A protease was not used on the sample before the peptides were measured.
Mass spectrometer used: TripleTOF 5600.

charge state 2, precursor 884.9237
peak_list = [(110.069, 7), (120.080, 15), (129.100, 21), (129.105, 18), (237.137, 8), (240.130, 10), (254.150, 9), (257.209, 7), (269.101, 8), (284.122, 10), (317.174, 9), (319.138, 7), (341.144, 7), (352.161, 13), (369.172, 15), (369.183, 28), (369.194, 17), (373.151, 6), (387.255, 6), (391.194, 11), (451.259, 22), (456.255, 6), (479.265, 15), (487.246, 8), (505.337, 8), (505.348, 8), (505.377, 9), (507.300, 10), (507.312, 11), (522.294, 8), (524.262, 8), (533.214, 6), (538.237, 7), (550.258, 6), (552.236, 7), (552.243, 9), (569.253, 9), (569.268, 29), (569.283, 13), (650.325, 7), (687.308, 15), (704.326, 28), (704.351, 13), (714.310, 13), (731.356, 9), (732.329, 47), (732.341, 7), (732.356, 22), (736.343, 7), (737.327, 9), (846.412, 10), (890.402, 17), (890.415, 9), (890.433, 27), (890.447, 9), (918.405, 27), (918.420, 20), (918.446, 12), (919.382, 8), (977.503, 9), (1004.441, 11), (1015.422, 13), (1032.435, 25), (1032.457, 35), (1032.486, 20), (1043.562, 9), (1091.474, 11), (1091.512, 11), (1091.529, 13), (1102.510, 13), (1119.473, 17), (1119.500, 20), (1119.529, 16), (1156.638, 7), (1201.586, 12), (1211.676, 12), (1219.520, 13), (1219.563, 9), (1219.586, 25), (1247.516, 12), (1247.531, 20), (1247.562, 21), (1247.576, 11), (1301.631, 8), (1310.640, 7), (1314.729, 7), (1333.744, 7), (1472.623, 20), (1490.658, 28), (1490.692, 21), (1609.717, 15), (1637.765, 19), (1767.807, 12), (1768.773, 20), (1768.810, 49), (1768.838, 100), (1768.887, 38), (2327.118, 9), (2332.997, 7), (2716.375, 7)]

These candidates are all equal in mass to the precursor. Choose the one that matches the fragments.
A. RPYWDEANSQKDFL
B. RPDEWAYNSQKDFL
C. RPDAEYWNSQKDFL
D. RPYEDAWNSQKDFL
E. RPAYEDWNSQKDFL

C: RPDAEYWNSQKDFL.

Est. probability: 0.99
Peak assignments: p at 1768.81, b6 at 732.33, b8 at 1032.46, b5 at 569.27, b3 at 369.18, b12 at 1490.66, a6 at 704.33, b7 at 918.41, b12-H2O at 1472.62, b10 at 1247.53, b13 at 1637.77, b9 at 1119.47, imm(F) at 120.08, a13 at 1609.72, b3-NH3 at 352.16, b6-H2O at 714.31, b8-NH3 at 1015.42, a8 at 1004.44, a9 at 1091.47, internal KDF at 391.19, internal PDA at 284.12, b12-NH3^2 at 737.33, a7 at 890.42, b5-NH3 at 552.24, b2 at 254.15, y4 at 522.29, b2-NH3 at 237.14, y5 at 650.33